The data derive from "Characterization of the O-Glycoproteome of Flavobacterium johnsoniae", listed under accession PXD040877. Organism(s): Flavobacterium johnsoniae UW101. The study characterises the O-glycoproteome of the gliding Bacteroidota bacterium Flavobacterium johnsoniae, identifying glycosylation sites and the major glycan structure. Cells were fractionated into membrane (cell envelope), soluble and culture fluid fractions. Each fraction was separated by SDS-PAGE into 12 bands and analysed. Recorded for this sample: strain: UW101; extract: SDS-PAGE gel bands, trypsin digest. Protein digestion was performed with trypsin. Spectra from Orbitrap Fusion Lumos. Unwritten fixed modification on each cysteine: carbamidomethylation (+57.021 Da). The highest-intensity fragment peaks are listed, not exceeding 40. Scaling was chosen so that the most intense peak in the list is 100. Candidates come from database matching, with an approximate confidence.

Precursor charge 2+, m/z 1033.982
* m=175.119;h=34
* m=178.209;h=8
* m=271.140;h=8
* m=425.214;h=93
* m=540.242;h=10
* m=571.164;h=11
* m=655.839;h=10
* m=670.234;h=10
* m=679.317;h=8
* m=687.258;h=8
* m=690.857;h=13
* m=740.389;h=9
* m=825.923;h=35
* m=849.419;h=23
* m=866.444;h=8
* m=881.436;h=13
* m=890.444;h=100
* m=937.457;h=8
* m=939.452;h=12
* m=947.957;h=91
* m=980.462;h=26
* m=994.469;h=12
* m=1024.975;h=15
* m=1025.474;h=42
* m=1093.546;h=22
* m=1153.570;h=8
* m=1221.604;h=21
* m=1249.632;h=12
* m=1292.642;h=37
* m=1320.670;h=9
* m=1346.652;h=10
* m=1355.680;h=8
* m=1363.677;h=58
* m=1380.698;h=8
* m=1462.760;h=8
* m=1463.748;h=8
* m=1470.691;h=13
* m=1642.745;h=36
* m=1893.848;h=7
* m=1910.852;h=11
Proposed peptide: GDDEGNVAAQLMGIRDYSR
Reliability: 99%
Mods: none | Molecular formula: C84H135N27O32S | Calculated mass: 2065.9487 Da | Bond coverage: 9 of 18 | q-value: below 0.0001 | Precursor neutral mass: 2065.949 Da
What each peak is:
ion	m/z
y1+	175.119
internal-GNV	271.140
y3+	425.214
y4+	540.242
b6-NH3+	571.164
b7-NH3+	670.234
y5-NH3+	679.317
b7+	687.258
y12++	690.857
y13++	740.389
y15++	825.923
y7-NH3+	849.419
y7+	866.444
y16-H2O++	881.436
y16++	890.444
y17-NH3++	939.452
y17++	947.957
y8-NH3+	980.462
prec-H2O++	1024.975
prec-NH3++	1025.474
y9-NH3+	1093.546
y10-NH3+	1221.604
y11-NH3+	1292.642
y12-NH3+	1363.677
y12+	1380.698
b16+	1642.745